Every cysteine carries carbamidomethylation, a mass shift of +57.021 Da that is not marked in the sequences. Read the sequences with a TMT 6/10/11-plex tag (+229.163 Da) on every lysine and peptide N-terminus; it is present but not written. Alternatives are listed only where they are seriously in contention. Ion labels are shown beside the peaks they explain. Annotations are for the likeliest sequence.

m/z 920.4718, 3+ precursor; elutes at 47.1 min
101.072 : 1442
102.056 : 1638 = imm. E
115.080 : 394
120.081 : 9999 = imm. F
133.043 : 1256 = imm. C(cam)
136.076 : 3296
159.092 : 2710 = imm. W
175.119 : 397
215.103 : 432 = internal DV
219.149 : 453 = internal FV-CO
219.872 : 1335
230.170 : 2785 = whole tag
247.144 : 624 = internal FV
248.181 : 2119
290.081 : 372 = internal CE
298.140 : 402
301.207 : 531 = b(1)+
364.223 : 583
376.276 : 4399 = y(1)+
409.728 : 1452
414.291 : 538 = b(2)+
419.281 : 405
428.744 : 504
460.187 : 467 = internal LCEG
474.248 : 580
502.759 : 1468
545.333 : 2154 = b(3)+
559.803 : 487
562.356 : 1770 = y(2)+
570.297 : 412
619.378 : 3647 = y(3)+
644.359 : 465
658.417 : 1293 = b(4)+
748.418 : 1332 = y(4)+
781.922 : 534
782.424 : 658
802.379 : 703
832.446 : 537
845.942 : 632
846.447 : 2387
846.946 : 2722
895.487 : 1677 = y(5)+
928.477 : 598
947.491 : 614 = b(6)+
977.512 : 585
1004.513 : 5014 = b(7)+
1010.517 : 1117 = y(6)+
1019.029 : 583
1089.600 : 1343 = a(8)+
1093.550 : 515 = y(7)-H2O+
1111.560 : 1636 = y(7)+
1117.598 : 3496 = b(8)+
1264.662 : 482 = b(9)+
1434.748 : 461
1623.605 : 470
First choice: ALMLCEGLFVADVTDFEGWK
Match confidence: high, 90%
Modifications: only the fixed ones | Calculated monoisotopic mass: 2758.4116 Da | Bond coverage: 15 of 19 | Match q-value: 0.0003 | Taxon: Homo sapiens | Precursor neutral mass: 2758.394 Da | Order not shown by the fragments: C5-E6, V10-V13

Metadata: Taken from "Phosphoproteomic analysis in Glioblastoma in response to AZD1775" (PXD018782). Sample organism: Homo sapiens. Digestion enzyme: trypsin. Fragmented using HCD.